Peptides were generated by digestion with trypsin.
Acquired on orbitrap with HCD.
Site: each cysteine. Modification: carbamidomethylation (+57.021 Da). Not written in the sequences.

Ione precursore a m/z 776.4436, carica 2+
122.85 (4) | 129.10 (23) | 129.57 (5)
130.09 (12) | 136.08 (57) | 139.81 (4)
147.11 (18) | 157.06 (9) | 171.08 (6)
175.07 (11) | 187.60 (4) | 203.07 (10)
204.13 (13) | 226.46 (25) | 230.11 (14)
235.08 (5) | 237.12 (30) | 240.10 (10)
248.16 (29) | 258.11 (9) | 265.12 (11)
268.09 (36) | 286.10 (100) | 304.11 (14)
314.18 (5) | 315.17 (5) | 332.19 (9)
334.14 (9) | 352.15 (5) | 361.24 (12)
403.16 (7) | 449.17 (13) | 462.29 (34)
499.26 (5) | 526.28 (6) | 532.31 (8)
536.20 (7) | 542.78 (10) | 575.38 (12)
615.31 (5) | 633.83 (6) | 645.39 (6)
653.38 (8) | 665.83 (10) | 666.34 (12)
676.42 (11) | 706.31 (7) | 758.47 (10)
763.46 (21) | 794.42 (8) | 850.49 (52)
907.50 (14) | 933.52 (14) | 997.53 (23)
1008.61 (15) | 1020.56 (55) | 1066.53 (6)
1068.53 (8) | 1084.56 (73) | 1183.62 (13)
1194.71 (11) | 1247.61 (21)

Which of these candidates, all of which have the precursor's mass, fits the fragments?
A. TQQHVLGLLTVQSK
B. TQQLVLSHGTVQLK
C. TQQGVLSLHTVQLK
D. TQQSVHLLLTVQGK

Answer D: TQQSVHLLLTVQGK.

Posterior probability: 99%
Marked peaks: y1 +K (147.11), y2 +G (204.13), y3 +Q (332.19), y5 +TV (532.31), y6 +L (645.39), y7 +L (758.47), y9 +HL (1008.61), y11 +SV (1194.71), b2 +TQ (230.11), b7 (794.42), b8 +L (907.50), b9 +L (1020.56), y1-H2O (129.10), y1-NH3 (130.09), y3-H2O (314.18), y3-NH3 (315.17), y12-NH3++ (653.38)
Looks chimeric with: DSTYSM[+15.9949]SSTLTLTK (2+), giving b2 (203.07), y2 (248.16), b3 (304.11), y3 (361.24), y4 (462.29), y5 (575.38), y6 (676.42), y7 (763.46), y8 (850.49), y10 (1084.56)